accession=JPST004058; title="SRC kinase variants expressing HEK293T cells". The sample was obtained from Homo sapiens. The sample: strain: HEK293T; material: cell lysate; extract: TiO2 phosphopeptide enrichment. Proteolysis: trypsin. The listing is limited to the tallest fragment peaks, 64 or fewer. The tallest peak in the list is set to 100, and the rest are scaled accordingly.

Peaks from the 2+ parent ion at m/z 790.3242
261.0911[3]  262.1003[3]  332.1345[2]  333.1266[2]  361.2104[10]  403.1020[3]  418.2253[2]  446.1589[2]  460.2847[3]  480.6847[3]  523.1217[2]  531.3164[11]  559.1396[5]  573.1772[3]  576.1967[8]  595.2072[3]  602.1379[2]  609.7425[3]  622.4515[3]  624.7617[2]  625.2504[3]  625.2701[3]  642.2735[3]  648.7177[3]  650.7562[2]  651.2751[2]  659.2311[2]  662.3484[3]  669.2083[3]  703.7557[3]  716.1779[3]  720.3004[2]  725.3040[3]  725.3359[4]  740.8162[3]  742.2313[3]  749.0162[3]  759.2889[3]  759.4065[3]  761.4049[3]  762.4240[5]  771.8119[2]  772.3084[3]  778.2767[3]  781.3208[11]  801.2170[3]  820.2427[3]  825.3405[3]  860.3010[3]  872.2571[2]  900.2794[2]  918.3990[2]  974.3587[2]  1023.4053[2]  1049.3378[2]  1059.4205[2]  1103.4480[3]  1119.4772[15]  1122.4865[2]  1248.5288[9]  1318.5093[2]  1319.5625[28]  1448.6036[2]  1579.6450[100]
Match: MEAEDY[Phospho]VMAVVDK, 99%
Chemical formula: C64H103N14O26PS2 | Mass error: -0.5 ppm | Share of listed intensity explained: 63% | Backbone bonds with an ion: 10 of 12 | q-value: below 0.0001 | Protein match: Microtubule-associated protein 1B (MAP1B, P46821)
Peak labels: 261.0911 b2, 361.2104 y3, 460.2847 y4, 531.3164 y5, 576.1967 b5, 624.7617 y10++, 651.2751 y11-H2O++, 662.3484 y6, 781.3208 parent-H2O++, 801.2170 b6-H2O, 900.2794 b7-H2O, 1049.3378 b8, 1119.4772 y9, 1248.5288 y10, 1318.5093 b11, 1319.5625 y11, 1448.6036 y12, 1579.6450 parent